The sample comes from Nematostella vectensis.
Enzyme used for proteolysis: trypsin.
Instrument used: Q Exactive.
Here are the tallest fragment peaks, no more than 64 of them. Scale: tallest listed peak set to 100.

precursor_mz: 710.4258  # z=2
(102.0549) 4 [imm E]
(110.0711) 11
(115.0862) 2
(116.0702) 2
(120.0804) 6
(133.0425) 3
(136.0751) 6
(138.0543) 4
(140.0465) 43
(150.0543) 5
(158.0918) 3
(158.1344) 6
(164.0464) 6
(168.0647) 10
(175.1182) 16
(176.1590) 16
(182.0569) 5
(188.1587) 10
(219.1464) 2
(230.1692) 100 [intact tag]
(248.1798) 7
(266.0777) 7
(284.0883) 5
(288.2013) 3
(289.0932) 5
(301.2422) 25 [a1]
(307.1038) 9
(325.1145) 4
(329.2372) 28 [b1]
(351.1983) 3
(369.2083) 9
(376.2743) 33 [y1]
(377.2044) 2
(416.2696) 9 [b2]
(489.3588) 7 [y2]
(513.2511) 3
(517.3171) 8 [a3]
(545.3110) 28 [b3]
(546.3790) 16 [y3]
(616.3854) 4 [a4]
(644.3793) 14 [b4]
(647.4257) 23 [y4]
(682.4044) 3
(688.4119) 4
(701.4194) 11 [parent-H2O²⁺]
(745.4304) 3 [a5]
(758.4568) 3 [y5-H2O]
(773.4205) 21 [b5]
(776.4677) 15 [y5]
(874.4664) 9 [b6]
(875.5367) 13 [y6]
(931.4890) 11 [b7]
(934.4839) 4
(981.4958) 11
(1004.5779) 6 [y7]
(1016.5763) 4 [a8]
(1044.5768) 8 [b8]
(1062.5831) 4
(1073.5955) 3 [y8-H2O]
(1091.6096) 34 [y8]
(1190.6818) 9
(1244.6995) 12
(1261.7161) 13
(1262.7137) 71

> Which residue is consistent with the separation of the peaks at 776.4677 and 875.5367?
For a gap of 99.0690, the match is valine (V), with residue mass 99.0684.

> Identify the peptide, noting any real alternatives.
(+229.16)-VSEVETGLK(+229.16) (99%)

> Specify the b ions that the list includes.
b1, b2, b3, b4, b5, b6, b7 and b8.

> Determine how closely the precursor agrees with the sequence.
Calc. m/z 710.4266, error -1.1 ppm.

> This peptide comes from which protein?
DZIP3-like HEPN domain-containing protein (NEMVEDRAFT_v1g223305, A7T7A4), residues 220 to 228.

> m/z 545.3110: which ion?
Peak at m/z 545.3110, assigned b3: the first 3 residues (VSE), charge 1+.